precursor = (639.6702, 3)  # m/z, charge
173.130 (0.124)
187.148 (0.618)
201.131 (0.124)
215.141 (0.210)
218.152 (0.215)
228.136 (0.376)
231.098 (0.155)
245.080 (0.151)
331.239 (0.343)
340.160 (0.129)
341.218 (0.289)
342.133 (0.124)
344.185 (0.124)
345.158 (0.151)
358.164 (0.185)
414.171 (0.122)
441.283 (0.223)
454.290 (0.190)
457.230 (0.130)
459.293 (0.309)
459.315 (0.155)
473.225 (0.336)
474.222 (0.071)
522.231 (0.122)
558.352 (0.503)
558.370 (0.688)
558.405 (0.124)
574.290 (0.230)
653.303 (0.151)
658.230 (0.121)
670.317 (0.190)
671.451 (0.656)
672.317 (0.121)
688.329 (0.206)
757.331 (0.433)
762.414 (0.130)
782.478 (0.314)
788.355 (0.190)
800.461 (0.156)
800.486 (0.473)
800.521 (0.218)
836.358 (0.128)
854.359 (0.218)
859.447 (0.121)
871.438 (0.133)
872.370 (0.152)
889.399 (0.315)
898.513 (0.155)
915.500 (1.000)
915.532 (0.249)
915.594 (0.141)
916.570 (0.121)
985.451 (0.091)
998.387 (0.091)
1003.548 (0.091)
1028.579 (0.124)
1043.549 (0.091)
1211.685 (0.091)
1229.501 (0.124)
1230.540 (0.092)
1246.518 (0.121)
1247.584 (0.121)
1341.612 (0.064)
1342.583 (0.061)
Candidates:
1. TLEETNSNLDEIVQLAK	0.99
PTMs: none
Formula: C81H137N21O32
Monoisotopic mass: 1915.9739 Da
Share of listed intensity explained: 66%
Cleavages seen: 13 of 16
Observed mass: 1915.989 Da
Matched peaks: 218.152 is y2 | 331.239 is y3 | 459.293 is y4 | 558.352 is y5 | 671.451 is y6 | 800.486 is y7 | 915.500 is y8 | 1028.579 is y9 | 215.141 is b2 | 344.185 is b3 | 473.225 is b4 | 574.290 is b5 | 688.329 is b6 | 889.399 is b8 | 1246.518 is b11 | 201.131 is y2-NH3 | 441.283 is y4-H2O | 782.478 is y7-H2O | 898.513 is y8-NH3 | 1211.685 is y11-H2O | 670.317 is b6-H2O | 757.331 is b7-H2O | 872.370 is b8-NH3 | 985.451 is b9-NH3 | 1229.501 is b11-NH3 | 1341.612 is b12-H2O | 1342.583 is b12-NH3 | 187.148 is a2 | 228.136 is internal NL | 231.098 is internal ET | 245.080 is internal DE | 341.218 is internal IVQ | 358.164 is internal LDE | 457.230 is internal DEIV | 474.222 is b4 M+1

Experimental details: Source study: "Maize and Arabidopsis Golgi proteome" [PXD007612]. Organisms in this study: Arabidopsis thaliana and Zea mays. The peptides come from proteins digested with trypsin. Which instrument? TripleTOF 5600.